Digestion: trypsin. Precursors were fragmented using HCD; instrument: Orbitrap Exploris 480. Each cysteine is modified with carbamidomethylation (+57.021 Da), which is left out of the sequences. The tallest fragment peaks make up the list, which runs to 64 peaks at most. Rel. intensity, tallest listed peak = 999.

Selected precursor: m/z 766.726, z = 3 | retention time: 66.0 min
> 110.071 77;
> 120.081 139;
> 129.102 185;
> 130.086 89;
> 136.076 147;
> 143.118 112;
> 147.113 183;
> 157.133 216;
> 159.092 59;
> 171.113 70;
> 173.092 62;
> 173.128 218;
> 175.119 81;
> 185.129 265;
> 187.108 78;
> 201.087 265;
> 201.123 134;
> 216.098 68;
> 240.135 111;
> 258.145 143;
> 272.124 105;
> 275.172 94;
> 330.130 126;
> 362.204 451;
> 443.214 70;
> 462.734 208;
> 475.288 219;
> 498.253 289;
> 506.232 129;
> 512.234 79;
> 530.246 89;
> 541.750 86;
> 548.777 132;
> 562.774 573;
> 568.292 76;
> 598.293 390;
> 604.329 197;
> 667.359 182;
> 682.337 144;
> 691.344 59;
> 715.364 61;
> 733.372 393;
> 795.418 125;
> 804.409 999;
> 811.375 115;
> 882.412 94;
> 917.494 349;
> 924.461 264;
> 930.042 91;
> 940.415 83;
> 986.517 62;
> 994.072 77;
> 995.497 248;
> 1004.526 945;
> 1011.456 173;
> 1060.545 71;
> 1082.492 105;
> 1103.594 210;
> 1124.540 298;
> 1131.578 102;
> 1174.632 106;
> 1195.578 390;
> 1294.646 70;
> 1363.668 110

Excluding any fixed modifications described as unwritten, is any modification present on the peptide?
Yes, the peptide bears oxidation on M4.

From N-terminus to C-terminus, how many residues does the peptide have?
22 amino acid residues.

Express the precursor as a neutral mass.
2297.156 Da [(m/z − 1.00728) × 3].

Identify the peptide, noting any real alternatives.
{"IAVM(ox)HVGAEAEAVSIAEELSQK": 0.99}

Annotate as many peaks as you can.
m/z 147.113: y1+
m/z 275.172: y2+
m/z 362.204: y3+
m/z 475.288: y4+
m/z 604.329: y5+
m/z 733.372: y6+
m/z 804.409: y7+
m/z 917.494: y8+
m/z 1004.526: y9+
m/z 1103.594: y10+
m/z 1174.632: y11+
m/z 185.129: b2+
m/z 568.292: b5+
m/z 667.359: b6+
m/z 795.418: b8+
m/z 924.461: b9+
m/z 462.734: b9++
m/z 995.497: b10+
m/z 498.253: b10++
m/z 1124.540: b11+
m/z 562.774: b11++
m/z 1195.578: b12+
m/z 598.293: b12++
m/z 1294.646: b13+
m/z 691.344: b14++
m/z 129.102: y1-H2O+
m/z 130.086: y1-NH3+
m/z 258.145: y2-NH3+
m/z 173.092: y3-NH3++
m/z 715.364: y6-H2O+
m/z 986.517: y9-H2O+
m/z 1060.545: b11-CH4SO+
m/z 1131.578: b12-CH4SO+
m/z 1363.668: b14-H2O+
m/z 682.337: b14-H2O++
m/z 157.133: a2+
m/z 143.118: internal AV-CO
m/z 171.113: internal AV
m/z 173.128: internal SI-CO
m/z 187.108: internal VS
m/z 201.087: internal AE
m/z 201.123: internal SI
m/z 216.098: internal SQ
m/z 272.124: internal AEA
m/z 330.130: internal EAE
m/z 443.214: internal IAEE
m/z 110.071: imm(H)

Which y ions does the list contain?
y1, y2, y3, y4, y5, y6, y7, y8, y9, y10 and y11.

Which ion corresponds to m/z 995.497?
m/z 995.497 corresponds to b10+, i.e. the first 10 residues (IAVMHVGAEA), charge 1+.

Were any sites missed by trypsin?
No missed sites.

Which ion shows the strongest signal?
Identity of m/z 804.409: y7+ - the last 7 residues (AEELSQK), charge 1+.